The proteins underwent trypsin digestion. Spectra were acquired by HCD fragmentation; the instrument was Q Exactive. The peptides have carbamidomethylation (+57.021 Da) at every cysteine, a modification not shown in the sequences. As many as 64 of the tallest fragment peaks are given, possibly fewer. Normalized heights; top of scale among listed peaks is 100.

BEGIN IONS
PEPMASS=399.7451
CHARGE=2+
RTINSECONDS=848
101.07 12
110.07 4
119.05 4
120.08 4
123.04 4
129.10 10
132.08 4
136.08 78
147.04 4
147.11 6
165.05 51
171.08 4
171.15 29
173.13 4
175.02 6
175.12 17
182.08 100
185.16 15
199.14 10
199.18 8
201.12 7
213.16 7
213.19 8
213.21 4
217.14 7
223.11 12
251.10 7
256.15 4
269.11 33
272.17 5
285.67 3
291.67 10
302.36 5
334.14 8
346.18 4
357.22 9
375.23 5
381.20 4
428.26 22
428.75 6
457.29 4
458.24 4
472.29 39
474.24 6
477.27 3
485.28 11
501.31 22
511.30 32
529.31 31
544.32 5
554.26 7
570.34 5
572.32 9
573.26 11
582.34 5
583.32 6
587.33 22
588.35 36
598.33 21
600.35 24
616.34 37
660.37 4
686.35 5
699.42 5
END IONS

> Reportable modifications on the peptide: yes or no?
No reportable modification.

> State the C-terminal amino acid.
Residue: arginine (R).

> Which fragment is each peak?
175.12 is y1 +R | 375.23 is y3 +SI | 472.29 is y4 +P | 600.35 is y5 +Q | 699.42 is y6 +V | 199.14 is b2 +VV | 357.22 is y3-H2O | 582.34 is y5-H2O | 583.32 is y5-NH3 | 291.67 is y5-H2O++ | 171.15 is a2 | 101.07 is imm Q

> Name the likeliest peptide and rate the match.
VVQPSIR (0.99)

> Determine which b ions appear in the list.
b2.

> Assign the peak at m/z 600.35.
The peak at m/z 600.35 comes from y5, that is, the last 5 residues (QPSIR), charge 1+.